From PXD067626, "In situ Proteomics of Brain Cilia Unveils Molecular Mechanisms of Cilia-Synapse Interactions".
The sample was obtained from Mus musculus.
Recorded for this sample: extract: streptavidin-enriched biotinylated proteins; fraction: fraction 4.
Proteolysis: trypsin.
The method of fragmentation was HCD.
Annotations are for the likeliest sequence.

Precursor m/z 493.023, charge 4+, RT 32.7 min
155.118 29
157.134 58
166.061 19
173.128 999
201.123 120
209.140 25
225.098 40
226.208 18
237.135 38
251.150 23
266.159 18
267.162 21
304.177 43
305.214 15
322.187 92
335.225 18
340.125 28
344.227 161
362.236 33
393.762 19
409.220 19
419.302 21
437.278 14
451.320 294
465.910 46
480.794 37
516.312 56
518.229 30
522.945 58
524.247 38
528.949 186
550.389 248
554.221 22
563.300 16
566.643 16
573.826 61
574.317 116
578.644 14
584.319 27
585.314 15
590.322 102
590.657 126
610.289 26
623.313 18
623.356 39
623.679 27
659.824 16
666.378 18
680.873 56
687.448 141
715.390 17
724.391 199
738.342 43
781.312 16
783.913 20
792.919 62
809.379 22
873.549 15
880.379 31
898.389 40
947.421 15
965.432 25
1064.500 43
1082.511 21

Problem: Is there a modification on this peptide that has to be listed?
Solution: Yes, a TMTpro tag on K16.

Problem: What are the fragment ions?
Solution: a2 at 173.128; y1 at 451.320; y2 at 550.389; y11^2+ at 724.391; y12^3+ at 528.949; y3^2+ at 344.227; y3 at 687.448; y14^3+ iso1 at 590.657; b2 at 201.123; y14^3+ at 590.322; internal-AIH at 322.187; y12^2+ at 792.919; y8^2+ at 573.826; y10^2+ at 680.873; y7^2+ at 516.312; internal-HS at 225.098; y9^2+ at 623.356; internal-VH at 237.135; y6^2+ at 480.794; internal-HSD at 340.125; internal-VH-CO at 209.140; internal-IH at 251.150; y12-H2O^2+ at 783.913; internal-AIHS at 409.220; y4^2+ at 393.762; y11-H2O^2+ at 715.390; y13^3+ at 566.643; tag ion at 305.214; y5 at 873.549; y5^2+ at 437.278

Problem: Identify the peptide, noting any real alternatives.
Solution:
#1 TVAIHSDVDASSVHVK(tmtpro): 99%

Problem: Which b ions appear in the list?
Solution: b2.

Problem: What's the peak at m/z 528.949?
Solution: Peak m/z 528.949 -> y12^3+: the last 12 residues (HSDVDASSVHVK), charge 3+.

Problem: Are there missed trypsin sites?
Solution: None present.

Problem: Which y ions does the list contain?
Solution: y1, y2, y3, y4, y5, y6, y7, y8, y9, y10, y11, y12, y13 and y14.